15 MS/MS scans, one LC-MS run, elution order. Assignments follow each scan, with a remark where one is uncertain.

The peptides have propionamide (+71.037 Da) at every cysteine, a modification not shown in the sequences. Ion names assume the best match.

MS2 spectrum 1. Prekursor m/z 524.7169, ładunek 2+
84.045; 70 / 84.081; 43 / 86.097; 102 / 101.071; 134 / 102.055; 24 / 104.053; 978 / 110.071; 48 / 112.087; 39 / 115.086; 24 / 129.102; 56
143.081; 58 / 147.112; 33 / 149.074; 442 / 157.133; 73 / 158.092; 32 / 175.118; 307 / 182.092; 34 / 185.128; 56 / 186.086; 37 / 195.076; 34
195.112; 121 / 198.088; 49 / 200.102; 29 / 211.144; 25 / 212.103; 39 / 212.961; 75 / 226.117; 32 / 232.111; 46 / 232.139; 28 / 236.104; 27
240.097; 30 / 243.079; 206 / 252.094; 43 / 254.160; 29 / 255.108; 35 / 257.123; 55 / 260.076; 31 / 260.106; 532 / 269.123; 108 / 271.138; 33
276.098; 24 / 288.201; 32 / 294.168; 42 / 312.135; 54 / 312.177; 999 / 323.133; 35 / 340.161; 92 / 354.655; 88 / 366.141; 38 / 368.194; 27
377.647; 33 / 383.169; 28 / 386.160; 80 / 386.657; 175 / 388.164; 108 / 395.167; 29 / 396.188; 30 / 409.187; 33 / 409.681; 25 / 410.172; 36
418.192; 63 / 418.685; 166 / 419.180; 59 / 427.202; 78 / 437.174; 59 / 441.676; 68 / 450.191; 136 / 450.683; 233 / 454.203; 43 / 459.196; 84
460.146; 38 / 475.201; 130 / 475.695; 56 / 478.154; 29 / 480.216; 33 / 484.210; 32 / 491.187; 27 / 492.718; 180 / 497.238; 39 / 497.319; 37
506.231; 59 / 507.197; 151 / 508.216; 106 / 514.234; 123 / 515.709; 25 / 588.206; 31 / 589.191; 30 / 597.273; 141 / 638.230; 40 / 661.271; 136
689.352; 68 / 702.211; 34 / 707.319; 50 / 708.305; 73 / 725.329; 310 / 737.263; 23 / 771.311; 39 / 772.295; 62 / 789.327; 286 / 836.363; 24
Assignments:
84.045: imm. Q-NH3
101.071: imm. Q
104.053: imm. M
110.071: imm. H
112.087: imm. R-NH3
158.092: y1-NH3+
175.118: y1+
232.111: a2+
243.079: b2-NH3+
257.123: int(QQ)
260.106: b2+
276.098: int(QM(ox))
294.168: y2-H2O+
312.177: y2+
386.160: y6-H2O++
386.657: y6-NH3++
388.164: b3+
395.167: y6++
409.187: y3-H2O+
410.172: y3-NH3+
427.202: y3+
450.191: y7-H2O++
450.683: y7-NH3++
459.196: y7++
491.187: int(QQM(ox)S)
492.718: precursor-CH4SO++
514.234: y4+
515.709: precursor-H2O++
597.273: y5-CH4SO+
661.271: y5+
725.329: y6-CH4SO+
737.263: b6+
771.311: y6-H2O+
772.295: y6-NH3+
789.327: y6+
Top candidate: MQQM(ox)SDHR [0.99]
Theoretical neutral mass: 1047.4226 Da
Bond coverage: 7 of 7
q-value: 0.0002
Precursor neutral mass: 1047.419 Da
Cleavage: one end was not made by the enzyme

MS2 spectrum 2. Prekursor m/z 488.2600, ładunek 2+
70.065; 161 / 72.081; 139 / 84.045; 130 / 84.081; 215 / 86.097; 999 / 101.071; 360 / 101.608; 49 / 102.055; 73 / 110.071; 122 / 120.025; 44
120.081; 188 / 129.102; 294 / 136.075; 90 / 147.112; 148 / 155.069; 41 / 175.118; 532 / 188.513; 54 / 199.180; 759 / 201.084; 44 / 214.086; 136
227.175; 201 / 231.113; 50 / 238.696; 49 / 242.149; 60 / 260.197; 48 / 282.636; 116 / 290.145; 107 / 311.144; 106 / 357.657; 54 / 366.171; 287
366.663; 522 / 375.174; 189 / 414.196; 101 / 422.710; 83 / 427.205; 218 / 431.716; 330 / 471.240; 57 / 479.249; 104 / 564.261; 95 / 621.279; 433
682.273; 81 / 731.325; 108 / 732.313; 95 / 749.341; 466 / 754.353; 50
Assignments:
84.045: imm. Q-NH3
86.097: imm. L/I
101.071: imm. Q
110.071: imm. H
175.118: y1+
199.180: a2+
227.175: b2+
242.149: int(LQ)
282.636: y4++
290.145: y2+
311.144: y5++
366.171: y6-H2O++
366.663: y6-NH3++
375.174: y6++
422.710: y7-H2O++
427.205: y3+
431.716: y7++
479.249: precursor-H2O++
564.261: y4+
621.279: y5+
731.325: y6-H2O+
732.313: y6-NH3+
749.341: y6+
Top candidate: LLQGHHDR [0.99]
Theoretical neutral mass: 974.5046 Da
Bond coverage: 7 of 7
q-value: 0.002
Precursor neutral mass: 974.505 Da
Cleavage: one end was not made by the enzyme

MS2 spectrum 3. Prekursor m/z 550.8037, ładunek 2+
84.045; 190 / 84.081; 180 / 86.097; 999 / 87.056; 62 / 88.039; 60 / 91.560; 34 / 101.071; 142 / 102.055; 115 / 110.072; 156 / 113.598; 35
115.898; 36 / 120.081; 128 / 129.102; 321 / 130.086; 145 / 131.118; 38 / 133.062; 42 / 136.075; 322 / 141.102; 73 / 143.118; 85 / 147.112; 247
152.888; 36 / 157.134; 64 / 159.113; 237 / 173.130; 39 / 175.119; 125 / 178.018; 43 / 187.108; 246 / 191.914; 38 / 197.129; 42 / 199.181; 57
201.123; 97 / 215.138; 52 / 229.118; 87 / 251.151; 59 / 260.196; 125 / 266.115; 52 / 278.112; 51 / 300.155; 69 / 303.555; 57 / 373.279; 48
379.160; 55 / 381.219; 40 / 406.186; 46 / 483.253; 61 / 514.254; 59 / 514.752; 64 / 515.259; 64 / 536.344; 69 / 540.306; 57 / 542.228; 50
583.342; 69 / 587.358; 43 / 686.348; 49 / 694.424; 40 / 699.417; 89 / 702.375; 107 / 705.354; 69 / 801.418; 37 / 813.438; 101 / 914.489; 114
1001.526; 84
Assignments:
84.081: imm. K-NH3
86.097: imm. L/I
87.056: imm. N
129.102: y1-H2O+
130.086: y1-NH3+
136.075: imm. Y
147.112: y1+
159.113: a2+
187.108: b2+
260.196: y2+
278.112: int(NY)
373.279: y3+
379.160: int(TNY)
536.344: y4+
813.438: y6+
914.489: y7+
1001.526: y8+
Top candidate: VSTNYYILK [0.99]
Theoretical neutral mass: 1099.5914 Da
Bond coverage: 7 of 8
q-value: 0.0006
Precursor neutral mass: 1099.593 Da
Cleavage: one end was not made by the enzyme

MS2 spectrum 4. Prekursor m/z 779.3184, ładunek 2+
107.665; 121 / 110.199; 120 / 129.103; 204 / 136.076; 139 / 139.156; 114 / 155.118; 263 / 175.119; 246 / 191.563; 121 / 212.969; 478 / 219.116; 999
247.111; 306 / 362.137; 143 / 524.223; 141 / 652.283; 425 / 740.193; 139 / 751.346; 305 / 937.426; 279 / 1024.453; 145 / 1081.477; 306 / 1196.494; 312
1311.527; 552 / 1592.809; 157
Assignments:
175.119: y1+
219.116: a2+
247.111: b2+
362.137: b3+
524.223: y3+
652.283: y4+
751.346: y5+
937.426: y7+
1024.453: y8+
1081.477: y9+
1196.494: y10+
1311.527: y11+
Top candidate: M(ox)VDDGSGEVQMW(diox)R [0.75]; alternatively M(ox)VDDGSGEVQM(diox)WR [0.15]
Precursor neutral mass: 1556.622 Da

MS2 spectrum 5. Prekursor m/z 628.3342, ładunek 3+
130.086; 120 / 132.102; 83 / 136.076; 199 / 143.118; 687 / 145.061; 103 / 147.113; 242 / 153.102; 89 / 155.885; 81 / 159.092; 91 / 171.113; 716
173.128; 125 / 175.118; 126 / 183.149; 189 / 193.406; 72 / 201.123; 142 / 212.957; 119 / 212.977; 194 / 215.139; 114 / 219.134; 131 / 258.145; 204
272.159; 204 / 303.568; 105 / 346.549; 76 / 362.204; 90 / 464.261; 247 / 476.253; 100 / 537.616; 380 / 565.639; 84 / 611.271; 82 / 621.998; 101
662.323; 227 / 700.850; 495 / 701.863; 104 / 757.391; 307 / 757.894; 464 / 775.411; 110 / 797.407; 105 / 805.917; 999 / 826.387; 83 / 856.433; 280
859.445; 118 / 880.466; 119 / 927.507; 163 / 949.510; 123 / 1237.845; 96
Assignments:
130.086: y1-NH3+
143.118: a2+
147.113: y1+
153.102: b2-H2O+
159.092: imm. W
171.113: b2+
173.128: int(VT-CO)
201.123: int(VT)
258.145: y2-NH3+
272.159: b3+
362.204: y3+
476.253: y4+
537.616: y14+++
621.998: precursor-H2O+++
662.323: y5+
700.850: y12++
757.391: y13++
757.894: y13++ isotope
775.411: y6+
797.407: y14-NH3++
805.917: y14++
856.433: y15++
859.445: b16-H2O++
Top candidate: AVTPLGRPDAELWNSQK selected as M+1 [0.99]
Theoretical neutral mass: 1880.9745 Da
Bond coverage: 9 of 16
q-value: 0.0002
Precursor neutral mass: 1881.981 Da (M+1 peak)

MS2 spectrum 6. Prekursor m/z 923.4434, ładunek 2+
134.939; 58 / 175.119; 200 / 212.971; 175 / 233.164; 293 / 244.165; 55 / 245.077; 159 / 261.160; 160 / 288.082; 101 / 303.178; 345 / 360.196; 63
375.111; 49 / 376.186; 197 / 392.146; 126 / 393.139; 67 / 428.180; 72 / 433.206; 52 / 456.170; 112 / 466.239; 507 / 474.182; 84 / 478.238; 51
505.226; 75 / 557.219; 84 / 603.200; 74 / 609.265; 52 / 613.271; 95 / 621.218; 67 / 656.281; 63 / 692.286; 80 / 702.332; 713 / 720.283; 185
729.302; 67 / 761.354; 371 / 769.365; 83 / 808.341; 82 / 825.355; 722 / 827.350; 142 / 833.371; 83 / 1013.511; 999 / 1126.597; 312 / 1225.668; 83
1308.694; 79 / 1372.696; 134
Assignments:
288.082: b3+
360.196: int(M(ox)VL)
375.111: b4+
456.170: b5-H2O+
474.182: b5+
557.219: b6-CH4SO+
603.200: b6-H2O+
621.218: b6+
692.286: a7+
702.332: y6+
720.283: b7+
833.371: b8+
1013.511: y9+
1126.597: y10+
1225.668: y11+
1308.694: y12-CH4SO+
1372.696: y12+
Top candidate: N(deam)GDSVM(ox)VLPTIPEEEAK [0.85]
Theoretical neutral mass: 1844.8714 Da
Bond coverage: 7 of 16
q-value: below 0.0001
Precursor neutral mass: 1844.872 Da

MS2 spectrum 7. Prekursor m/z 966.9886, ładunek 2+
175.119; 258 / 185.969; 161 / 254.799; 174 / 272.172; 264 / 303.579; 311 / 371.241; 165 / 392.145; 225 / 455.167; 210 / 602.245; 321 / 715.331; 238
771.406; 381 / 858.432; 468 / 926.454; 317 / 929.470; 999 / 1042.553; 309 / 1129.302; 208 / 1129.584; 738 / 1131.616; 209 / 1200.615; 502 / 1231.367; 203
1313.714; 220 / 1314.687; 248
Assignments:
175.119: y1+
272.172: y2+
371.241: y3+
392.145: int(DEF)
602.245: b5-NH3+
715.331: b6-NH3+
771.406: y7+
858.432: y8+
929.470: y9+
1042.553: y10+
1129.584: y11+
1200.615: y12+
1313.714: y13+
Top candidate: QVDEFLASIASPSSEVPR selected as M+1 [0.98]
Theoretical neutral mass: 1930.9636 Da
Bond coverage: 10 of 17
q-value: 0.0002
Precursor neutral mass: 1931.963 Da (M+1 peak)

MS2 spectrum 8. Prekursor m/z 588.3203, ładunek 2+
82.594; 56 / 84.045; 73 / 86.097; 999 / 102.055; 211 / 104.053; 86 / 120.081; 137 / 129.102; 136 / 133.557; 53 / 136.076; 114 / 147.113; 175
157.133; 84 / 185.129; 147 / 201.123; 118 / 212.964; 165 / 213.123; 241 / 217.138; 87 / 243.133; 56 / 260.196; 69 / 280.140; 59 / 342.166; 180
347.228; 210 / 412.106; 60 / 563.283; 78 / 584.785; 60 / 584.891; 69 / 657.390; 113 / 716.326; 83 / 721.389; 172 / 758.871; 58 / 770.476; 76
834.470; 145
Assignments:
84.045: imm. E-H2O
86.097: imm. L/I
102.055: imm. E
104.053: imm. M
129.102: y1-H2O+
147.113: y1+
185.129: a2+
201.123: int(IS)
213.123: b2+
243.133: int(LE)
260.196: y2+
342.166: b3+
347.228: y3+
657.390: y6-CH4SO+
716.326: b6+
721.389: y6+
770.476: y7-CH4SO+
834.470: y7+
Top candidate: (fo)-ALELNM(ox)ISLK [0.85]
Theoretical neutral mass: 1174.6268 Da
Bond coverage: 7 of 9
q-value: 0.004
Precursor neutral mass: 1174.626 Da

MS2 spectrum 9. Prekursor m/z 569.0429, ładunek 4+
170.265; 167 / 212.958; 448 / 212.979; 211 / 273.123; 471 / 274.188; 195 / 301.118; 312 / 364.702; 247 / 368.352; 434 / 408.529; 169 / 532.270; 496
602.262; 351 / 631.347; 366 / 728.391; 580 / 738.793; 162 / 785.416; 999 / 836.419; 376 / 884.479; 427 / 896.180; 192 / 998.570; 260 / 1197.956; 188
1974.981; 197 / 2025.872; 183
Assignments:
274.188: y2+
364.702: y6++
532.270: y4+
602.262: b6+
631.347: y5+
728.391: y6+
785.416: y7+
884.479: y8+
Top candidate: GGCEAIVDTGTSLIVGPVEEVR selected as M+1 [0.90]
Theoretical neutral mass: 2271.1417 Da
Bond coverage: 7 of 21
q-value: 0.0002
Precursor neutral mass: 2272.142 Da (M+1 peak)

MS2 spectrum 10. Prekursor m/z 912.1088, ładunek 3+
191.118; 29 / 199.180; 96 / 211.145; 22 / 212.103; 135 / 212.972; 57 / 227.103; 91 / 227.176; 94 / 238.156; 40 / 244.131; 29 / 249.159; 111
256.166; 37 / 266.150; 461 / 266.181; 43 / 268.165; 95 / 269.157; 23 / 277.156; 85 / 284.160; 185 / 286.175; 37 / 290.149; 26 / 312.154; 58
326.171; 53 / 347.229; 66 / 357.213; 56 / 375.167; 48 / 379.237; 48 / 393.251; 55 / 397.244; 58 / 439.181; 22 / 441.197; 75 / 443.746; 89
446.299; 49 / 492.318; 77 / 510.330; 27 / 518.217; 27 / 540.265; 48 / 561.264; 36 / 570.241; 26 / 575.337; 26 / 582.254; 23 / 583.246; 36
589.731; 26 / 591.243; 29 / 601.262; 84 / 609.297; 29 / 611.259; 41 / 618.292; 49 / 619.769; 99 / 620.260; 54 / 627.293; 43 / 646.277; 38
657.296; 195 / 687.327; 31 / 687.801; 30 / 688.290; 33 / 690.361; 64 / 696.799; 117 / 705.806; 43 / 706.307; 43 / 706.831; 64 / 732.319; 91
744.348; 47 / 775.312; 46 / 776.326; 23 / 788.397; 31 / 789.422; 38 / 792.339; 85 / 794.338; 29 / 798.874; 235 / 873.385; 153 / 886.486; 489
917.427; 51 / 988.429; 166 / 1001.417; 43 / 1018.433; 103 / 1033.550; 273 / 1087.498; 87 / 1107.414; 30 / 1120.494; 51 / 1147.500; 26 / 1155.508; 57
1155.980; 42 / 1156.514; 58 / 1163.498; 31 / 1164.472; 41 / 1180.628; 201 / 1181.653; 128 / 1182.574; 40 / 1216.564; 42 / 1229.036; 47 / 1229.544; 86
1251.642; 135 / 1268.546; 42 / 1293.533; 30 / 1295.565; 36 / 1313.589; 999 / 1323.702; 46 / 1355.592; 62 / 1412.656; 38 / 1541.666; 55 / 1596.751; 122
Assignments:
244.131: int(ATA)
268.165: b3-H2O+
286.175: b3+
290.149: int(AAF)
312.154: int(PVD)
347.229: y3+
357.213: b4+
441.197: int(PVDE)
443.746: y8++
446.299: y4+
540.265: int(PVDEV)
575.337: y5+
601.262: b6-NH3+
618.292: b6+
627.293: int(PVDEVS)
690.361: y6+
775.312: b7-NH3+
789.422: y7+
792.339: b7+
886.486: y8+
1001.417: b9-NH3+
1018.433: b9+
1033.550: y9+
1163.498: b10-H2O+
1164.472: b10-NH3+
1180.628: y10+
1251.642: y11+
Top candidate: ATIANM(ox)CPEYGATAAFFPVDEVSIK selected as M+2 [0.99]
Theoretical neutral mass: 2731.2873 Da
Bond coverage: 14 of 24
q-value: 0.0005
Precursor neutral mass: 2733.305 Da (M+2 peak)

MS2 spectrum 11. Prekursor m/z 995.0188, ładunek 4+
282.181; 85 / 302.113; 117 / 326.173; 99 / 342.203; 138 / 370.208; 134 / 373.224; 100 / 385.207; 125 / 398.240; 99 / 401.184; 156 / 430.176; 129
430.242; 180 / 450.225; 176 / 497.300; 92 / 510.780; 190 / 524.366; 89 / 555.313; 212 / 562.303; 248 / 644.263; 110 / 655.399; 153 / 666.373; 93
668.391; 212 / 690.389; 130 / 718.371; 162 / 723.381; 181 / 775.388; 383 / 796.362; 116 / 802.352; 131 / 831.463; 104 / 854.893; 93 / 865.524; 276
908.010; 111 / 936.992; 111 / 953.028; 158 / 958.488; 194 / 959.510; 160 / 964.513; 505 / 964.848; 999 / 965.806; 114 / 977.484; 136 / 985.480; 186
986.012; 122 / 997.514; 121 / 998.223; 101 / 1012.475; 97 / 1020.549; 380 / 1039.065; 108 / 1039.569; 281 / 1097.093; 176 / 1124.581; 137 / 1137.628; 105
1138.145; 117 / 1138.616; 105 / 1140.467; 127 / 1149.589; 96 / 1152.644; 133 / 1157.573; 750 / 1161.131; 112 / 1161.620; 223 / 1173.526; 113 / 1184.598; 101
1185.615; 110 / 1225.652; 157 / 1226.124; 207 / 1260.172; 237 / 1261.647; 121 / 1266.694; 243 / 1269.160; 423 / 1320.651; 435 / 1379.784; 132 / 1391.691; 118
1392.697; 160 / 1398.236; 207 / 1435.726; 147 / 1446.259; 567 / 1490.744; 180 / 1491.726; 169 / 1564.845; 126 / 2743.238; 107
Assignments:
342.203: b3+
373.224: y3+
398.240: int(LIGN)
510.780: y10++
666.373: y6+
723.381: y7+
964.513: y28+++
964.848: y28+++ isotope
985.480: b8+
997.514: y29+++
1020.549: y10+
1137.628: y21++
1149.589: y11+
1260.172: y24++
1320.651: y13+
1446.259: y28++
Top candidate: LVEVDQDWVPGSMGTSLYVRPVLIGNEPSLGVGHPTR selected as M+2 [0.90]
Theoretical neutral mass: 3974.0360 Da
Bond coverage: 11 of 36
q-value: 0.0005
Precursor neutral mass: 3976.046 Da (M+2 peak)

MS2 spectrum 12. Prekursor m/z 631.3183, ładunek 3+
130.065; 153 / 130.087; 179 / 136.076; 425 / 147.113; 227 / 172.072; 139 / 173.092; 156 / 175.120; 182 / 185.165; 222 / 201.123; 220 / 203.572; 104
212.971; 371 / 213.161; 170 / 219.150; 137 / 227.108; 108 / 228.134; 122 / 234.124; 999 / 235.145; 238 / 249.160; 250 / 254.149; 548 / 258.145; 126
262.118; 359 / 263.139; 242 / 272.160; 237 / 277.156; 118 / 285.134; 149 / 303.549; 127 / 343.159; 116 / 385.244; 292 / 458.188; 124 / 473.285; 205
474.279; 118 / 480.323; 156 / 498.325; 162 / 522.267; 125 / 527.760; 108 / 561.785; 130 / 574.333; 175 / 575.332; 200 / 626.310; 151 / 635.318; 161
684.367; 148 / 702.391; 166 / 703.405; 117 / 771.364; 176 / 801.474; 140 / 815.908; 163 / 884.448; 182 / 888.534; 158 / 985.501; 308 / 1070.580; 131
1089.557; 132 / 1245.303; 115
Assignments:
130.087: y1-NH3+
136.076: imm. Y
147.113: y1+
234.124: a2+
254.149: int(TLG-H2O)
258.145: y2-NH3+
262.118: b2+
272.160: int(TLG)
561.785: y9++
626.310: y10-H2O++
635.318: y10++
771.364: y6+
815.908: y13++
884.448: y7+
985.501: y8+
Top candidate: NFVYVFHTLGQ(deam)YFQK [0.50]; alternatively NFVYVFHTLGQYFQ(deam)K [0.45]
Precursor neutral mass: 1890.933 Da

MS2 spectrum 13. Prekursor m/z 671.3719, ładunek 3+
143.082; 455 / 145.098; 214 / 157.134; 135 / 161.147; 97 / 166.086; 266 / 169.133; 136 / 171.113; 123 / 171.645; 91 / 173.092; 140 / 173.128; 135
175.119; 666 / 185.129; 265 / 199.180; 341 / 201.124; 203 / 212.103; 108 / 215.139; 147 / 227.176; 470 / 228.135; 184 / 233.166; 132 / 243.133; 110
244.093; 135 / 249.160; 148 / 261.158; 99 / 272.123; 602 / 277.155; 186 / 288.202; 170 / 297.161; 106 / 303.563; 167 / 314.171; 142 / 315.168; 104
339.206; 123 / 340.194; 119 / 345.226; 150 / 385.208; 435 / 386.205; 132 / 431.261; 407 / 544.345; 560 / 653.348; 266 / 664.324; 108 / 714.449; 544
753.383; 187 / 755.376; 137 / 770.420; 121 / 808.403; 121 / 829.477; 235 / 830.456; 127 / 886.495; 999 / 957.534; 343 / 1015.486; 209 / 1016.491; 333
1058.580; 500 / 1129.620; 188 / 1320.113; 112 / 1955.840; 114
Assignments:
143.082: b2+
145.098: int(AT-CO)
157.134: int(IA-CO)
171.113: int(GL)
173.092: int(AT)
173.128: int(SL-CO)
175.119: y1+
185.129: int(IA)
199.180: int(LI-CO)
201.124: int(SL)
215.139: int(EL-CO)
227.176: int(LI)
243.133: int(EL)
244.093: int(AGD)
272.123: b3+
288.202: y2+
314.171: int(AEL)
315.168: int(NSL)
385.208: b4+
386.205: int(IANS)
431.261: y3+
544.345: y4+
714.449: y6+
753.383: b8-NH3+
829.477: y7+
886.495: y8+
957.534: y9+
1058.580: y10+
1129.620: y11+
Top candidate: AAELIANSLATAGDGLIE(me)LR [0.90]
Theoretical neutral mass: 2011.0950 Da
Bond coverage: 13 of 19
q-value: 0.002
Precursor neutral mass: 2011.094 Da

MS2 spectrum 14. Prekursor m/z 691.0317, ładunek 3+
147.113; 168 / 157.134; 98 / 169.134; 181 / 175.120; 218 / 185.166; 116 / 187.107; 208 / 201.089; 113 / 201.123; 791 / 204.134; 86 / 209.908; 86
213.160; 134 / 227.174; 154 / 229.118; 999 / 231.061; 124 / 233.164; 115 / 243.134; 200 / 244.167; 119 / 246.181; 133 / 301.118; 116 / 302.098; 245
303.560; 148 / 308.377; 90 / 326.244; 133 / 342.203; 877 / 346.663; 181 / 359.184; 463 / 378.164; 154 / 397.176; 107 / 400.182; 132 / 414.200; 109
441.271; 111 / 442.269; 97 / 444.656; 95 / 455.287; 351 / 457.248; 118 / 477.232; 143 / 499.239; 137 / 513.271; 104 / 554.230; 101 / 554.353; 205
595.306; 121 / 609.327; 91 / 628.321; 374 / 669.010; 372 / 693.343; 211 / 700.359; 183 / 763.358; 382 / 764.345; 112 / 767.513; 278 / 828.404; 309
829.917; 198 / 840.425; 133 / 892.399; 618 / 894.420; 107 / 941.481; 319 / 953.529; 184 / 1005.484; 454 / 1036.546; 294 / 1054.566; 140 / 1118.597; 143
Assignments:
175.120: y1+
201.123: a2+
229.118: b2+
326.244: int(LIV)
342.203: b3+
346.663: y5++
400.182: int(VGNE)
414.200: int(GNEI)
455.287: b4+
554.353: b5+
763.358: y6+
892.399: y7+
953.529: b9+
1005.484: y8+
Top candidate: DILIVVGNEIIEAPM(diox)AWR [0.45]; alternatively DILIVVGNEIIEAPMAW(diox)R [0.40]
Precursor neutral mass: 2070.073 Da

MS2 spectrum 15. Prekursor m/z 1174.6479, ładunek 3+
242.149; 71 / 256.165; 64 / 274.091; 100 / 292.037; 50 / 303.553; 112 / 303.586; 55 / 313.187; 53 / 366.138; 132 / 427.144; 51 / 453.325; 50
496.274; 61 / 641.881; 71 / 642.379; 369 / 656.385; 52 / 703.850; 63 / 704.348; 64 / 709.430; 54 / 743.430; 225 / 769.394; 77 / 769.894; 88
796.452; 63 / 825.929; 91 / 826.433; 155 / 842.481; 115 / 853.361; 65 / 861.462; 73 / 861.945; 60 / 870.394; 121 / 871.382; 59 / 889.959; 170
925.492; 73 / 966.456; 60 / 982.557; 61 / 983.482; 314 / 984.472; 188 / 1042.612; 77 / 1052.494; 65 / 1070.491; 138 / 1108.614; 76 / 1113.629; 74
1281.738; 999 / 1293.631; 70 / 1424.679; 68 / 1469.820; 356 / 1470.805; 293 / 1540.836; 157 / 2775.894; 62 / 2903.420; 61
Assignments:
242.149: int(QI)
256.165: b3+
313.187: int(LAGA)
496.274: int(PADVI)
642.379: y6+
743.430: y7+
853.361: b9-NH3+
870.394: b9+
966.456: b10-NH3+
982.557: y21-H2O++
983.482: b10+
1042.612: y10+
1052.494: b11-H2O+
1281.738: y13+
1424.679: b15+
Top candidate: AALANEDGQISPGSLLLAGAIAGM(ox)PAASLVTPADVIK selected as M+3 [0.55]; alternatively AALANEDGQISP(ox)GSLLLAGAIAGMPAASLVTPADVIK selected as M+3 [0.30]
Precursor neutral mass: 3520.922 Da (M+3 peak)

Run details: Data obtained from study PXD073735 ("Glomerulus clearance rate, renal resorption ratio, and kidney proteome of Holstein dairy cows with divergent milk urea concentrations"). Sample organism: Bos taurus. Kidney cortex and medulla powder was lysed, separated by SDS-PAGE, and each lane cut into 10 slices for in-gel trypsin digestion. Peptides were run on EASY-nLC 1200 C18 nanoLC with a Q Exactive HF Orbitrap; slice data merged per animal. Experimental condition: strain: German Holstein; material: kidney cortex and medulla; medium: total mixed ration, 15% crude protein. Digestion protease: trypsin. MS instrument: Q Exactive HF.